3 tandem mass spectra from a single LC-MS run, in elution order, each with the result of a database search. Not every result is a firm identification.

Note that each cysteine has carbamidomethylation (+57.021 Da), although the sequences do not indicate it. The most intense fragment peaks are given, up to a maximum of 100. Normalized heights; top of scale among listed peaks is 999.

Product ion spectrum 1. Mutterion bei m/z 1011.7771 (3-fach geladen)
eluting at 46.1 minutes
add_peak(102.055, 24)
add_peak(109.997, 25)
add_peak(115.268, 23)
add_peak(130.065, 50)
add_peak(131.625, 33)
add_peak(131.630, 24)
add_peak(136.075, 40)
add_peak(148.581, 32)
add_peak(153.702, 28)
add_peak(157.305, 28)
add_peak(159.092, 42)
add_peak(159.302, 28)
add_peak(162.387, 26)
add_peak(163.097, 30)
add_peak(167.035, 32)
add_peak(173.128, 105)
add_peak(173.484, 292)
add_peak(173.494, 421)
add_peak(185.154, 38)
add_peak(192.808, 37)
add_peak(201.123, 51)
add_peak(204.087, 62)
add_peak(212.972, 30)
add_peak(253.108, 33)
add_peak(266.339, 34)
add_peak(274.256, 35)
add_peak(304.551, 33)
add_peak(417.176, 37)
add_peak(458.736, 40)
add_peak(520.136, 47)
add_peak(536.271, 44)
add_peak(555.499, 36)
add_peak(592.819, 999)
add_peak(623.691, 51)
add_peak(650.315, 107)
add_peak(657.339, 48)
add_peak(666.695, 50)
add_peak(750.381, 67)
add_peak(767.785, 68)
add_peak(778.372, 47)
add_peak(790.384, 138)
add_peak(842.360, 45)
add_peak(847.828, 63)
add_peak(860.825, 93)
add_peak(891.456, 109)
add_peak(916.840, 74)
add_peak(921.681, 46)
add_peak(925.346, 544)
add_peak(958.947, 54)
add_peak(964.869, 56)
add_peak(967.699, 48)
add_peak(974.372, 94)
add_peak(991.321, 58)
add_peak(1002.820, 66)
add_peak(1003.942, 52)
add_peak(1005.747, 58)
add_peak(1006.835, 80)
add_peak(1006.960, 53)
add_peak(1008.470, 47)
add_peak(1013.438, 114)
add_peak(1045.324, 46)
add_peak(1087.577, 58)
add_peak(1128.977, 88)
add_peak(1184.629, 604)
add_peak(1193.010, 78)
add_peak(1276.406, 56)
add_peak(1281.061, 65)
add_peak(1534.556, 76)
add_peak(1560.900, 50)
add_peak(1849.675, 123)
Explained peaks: none made
Proposed peptide: not identified

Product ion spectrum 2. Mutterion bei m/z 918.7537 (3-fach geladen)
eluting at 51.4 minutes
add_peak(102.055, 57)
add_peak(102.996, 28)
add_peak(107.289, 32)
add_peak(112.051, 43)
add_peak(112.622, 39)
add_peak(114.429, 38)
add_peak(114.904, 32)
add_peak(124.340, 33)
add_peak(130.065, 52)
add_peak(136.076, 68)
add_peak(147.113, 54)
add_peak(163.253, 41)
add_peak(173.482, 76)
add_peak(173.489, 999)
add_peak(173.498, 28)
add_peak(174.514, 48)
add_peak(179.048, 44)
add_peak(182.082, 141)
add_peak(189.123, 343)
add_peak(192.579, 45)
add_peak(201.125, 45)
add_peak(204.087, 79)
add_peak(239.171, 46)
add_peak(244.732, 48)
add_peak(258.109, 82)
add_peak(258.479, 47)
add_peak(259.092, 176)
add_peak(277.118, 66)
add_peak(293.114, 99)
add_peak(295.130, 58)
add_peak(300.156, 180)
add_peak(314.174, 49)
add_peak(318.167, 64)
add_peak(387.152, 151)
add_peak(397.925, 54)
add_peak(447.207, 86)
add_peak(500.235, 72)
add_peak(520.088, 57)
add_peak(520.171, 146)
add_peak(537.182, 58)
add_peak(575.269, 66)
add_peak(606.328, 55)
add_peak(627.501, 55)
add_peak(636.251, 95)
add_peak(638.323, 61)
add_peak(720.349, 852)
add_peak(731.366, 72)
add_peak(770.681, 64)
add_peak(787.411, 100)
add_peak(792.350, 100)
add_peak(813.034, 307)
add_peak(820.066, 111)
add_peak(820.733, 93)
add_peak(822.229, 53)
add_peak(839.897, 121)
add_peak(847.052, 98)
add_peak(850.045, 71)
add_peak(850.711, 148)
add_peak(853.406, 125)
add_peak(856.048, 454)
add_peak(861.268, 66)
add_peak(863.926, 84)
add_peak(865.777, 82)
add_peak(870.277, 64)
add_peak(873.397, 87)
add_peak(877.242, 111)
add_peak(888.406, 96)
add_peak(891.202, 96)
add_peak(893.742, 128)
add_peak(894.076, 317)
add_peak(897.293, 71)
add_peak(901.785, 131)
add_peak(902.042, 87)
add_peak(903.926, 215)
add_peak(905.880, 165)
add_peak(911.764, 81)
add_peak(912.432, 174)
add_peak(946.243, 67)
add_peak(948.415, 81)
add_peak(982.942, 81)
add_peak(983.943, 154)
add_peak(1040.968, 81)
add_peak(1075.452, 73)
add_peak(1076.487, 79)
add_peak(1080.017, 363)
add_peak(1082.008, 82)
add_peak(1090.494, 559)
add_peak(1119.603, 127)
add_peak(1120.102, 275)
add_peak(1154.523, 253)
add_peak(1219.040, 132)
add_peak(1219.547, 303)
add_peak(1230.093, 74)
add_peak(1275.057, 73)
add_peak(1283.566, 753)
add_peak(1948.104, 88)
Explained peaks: Imm-E at 102.055, y2 at 189.123, y3-H2O at 300.156, y3 at 318.167, int QEE at 387.152, y4 at 447.207, int QEEL at 500.235, y5 at 575.269, y7 at 731.366, b16(2+) at 839.897, b18(2+) at 903.926, y9 at 948.415, b19(2+) at 983.943, b21(2+) at 1040.968, y11 at 1076.487, b22(2+) at 1090.494, b23(2+) at 1154.523, b24(2+) at 1219.040, y24-H2O(2+) at 1219.547, b25-NH3(2+) at 1275.057, b25(2+) at 1283.566
Proposed peptide: LGQLEGLLQAHGDEGCGACGGVQEELG
Confidence: 0.90

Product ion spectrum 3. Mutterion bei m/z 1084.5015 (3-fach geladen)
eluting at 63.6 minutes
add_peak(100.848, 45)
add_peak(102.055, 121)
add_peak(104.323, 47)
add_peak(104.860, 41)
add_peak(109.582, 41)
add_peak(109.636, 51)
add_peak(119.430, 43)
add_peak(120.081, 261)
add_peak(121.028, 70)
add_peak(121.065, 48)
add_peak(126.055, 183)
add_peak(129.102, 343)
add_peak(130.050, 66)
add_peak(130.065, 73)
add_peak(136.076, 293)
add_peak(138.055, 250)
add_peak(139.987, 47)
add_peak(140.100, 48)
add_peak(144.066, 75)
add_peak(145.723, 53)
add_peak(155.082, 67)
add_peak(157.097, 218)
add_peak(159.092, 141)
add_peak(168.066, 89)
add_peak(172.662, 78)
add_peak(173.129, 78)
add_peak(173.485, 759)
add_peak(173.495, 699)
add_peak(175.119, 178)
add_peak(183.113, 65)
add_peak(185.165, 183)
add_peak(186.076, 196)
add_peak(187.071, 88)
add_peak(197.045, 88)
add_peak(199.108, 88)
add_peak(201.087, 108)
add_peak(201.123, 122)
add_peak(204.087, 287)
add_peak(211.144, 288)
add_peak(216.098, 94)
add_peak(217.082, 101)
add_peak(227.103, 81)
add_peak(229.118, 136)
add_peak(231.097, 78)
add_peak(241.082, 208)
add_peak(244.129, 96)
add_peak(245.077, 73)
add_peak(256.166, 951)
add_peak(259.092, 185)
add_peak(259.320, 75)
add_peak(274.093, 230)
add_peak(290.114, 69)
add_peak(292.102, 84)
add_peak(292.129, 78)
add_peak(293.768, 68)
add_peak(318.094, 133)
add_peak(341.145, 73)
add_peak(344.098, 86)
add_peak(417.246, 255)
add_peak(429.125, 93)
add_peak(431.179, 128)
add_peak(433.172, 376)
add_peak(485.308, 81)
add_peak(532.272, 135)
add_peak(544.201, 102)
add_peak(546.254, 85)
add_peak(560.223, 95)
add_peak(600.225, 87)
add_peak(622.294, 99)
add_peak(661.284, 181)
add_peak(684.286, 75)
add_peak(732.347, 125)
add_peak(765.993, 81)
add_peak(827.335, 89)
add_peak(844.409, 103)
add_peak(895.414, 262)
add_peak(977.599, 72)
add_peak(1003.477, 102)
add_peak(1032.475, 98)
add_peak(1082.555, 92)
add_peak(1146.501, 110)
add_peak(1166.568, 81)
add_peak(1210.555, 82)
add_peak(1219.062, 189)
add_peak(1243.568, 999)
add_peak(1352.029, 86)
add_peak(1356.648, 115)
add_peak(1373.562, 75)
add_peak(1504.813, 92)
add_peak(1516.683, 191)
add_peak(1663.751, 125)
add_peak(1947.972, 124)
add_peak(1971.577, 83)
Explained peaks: Imm-E at 102.055, Imm-F at 120.081, a2 at 129.102, Imm-Y at 136.076, b2 at 157.097, y1 at 175.119, b3 at 256.166, int SDD at 318.094, y3 at 417.246, int ISDD at 431.179, int PGYD at 433.172, y4 at 532.272, int PGYDL at 546.254, y10(2+) at 622.294, int PGYDLD at 661.284, y6 at 732.347, y7 at 895.414, y8 at 1032.475, y20-NH3(2+) at 1210.555, y20(2+) at 1219.062, y10 at 1243.568, y11 at 1356.648, y12 at 1516.683, y13 at 1663.751
Proposed peptide: GVVISDDEPGYDLDLFCIPNHYAEDLER
Confidence: 0.99

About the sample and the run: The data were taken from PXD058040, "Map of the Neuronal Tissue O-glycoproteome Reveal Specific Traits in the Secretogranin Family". The sample comes from Homo sapiens. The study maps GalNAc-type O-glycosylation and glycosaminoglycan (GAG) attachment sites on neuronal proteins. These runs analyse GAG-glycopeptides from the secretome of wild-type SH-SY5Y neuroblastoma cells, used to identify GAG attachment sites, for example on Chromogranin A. Sample details: strain: SH-SY5Y; material: conditioned culture medium (secretome); genotype: wild type; medium: serum-free RPMI. The enzyme used for digestion was trypsin. Data were collected with HCD fragmentation on Orbitrap Fusion.